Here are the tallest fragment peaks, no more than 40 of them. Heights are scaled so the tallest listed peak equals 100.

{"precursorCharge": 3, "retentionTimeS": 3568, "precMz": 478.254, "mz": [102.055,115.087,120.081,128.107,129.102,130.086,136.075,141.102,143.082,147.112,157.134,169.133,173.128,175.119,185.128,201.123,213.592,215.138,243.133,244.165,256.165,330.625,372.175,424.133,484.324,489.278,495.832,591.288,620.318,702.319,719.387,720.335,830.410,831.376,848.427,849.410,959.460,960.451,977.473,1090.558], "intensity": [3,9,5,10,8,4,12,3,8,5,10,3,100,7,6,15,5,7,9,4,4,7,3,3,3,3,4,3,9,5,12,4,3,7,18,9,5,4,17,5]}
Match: SIAALEEVMRADK (prob. 0.99)
Mods: none
Formula: C60H105N17O21S
Matched intensity: 74%
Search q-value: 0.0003
Precursor neutral mass: 1431.740 Da
Residues the ladder does not order: S1-I2, R10-D12
Annotation:
147.112 y1
489.278 y4
620.318 y5
719.387 y6
848.427 y7
977.473 y8
1090.558 y9
201.123 b2
129.102 y1-H2O
130.086 y1-NH3
959.460 y8-H2O
960.451 y8-NH3
173.128 a2
244.165 a3
115.087 AA-CO internal
143.082 AA internal
157.134 IA-CO internal
185.128 IA internal
215.138 LE-CO internal
243.133 LE internal
256.165 IAA internal
372.175 LEE internal
102.055 immonium E

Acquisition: The sample analysed here came from Hyphomicrobium sp. MC8b. Cell pellets lysed in LDS buffer with bead beating; short SDS-PAGE, single gel band in-gel trypsin digestion; nanoLC C18 90-min gradient on Q Exactive HF, Top20 data-dependent HCD, label-free quantification. The sample: strain: MC8b; material: cells; medium: mineral minimal medium; time: exponential phase; genome: PRJEB40967. Proteolysis was carried out with trypsin. The instrument in this experiment was Q Exactive HF.